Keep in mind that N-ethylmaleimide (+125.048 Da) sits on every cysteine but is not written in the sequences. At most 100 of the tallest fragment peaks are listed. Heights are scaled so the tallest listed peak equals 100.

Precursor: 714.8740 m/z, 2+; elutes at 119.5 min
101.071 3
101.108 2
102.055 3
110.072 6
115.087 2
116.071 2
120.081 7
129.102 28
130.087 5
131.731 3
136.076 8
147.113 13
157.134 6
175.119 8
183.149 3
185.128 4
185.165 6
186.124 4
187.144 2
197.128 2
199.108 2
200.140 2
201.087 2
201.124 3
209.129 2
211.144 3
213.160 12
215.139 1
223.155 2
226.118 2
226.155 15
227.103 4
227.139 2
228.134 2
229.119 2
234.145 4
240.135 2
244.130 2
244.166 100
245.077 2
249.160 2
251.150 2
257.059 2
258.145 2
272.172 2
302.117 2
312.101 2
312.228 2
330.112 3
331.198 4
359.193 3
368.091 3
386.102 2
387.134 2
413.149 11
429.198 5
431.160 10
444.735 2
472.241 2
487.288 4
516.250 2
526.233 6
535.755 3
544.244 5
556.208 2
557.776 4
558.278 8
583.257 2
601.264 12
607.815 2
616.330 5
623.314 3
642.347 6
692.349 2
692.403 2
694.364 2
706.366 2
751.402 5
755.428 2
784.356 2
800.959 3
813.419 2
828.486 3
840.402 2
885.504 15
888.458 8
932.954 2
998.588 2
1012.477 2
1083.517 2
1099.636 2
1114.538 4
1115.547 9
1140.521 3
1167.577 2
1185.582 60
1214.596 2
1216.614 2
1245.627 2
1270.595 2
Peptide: CTTLGIVEKDPK
Confidence: confident, 99%
Modified residues: only the fixed ones | Chemical formula: C62H105N15O21S | Bonds covered: 9 of 11 | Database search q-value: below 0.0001 | Precursor neutral mass: 1427.733 Da | Order not shown by the fragments: C1-T2, I6-V7
Peaks accounted for:
imm K: 101.108
imm E: 102.055
y1-H2O: 129.102
y1-NH3: 130.087
y1: 147.113
int. IV-CO: 185.165
int. TL-CO: 187.144
int. TL-H2O: 197.128
int. VE-CO: 201.124
int. IV: 213.160
int. TL: 215.139
y2-H2O: 226.155
y2-NH3: 227.139
int. VE: 229.119
int. EK-H2O: 240.135
int. KD: 244.130
y2: 244.166
int. EK: 258.145
a2: 302.117
b2-H2O: 312.101
b2: 330.112
y3: 359.193
b3-H2O: 413.149
b3: 431.160
int. VEKD: 472.241
y4: 487.288
a4: 516.250
b4-H2O: 526.233
b4: 544.244
b5-H2O: 583.257
b5: 601.264
y5: 616.330
parent-NH3++: 706.366
b7: 813.419
y7: 828.486
y8: 885.504
y9: 998.588
y10: 1099.636
b10-H2O: 1167.577
b10: 1185.582

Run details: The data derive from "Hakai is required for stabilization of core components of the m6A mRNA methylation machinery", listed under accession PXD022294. Species of origin: Drosophila melanogaster. Recorded for this sample: strain: S2R+; material: cells; genotype: control knockdown (lacZ dsRNA). Proteolysis was carried out with trypsin. Measured on Q Exactive Plus (HCD).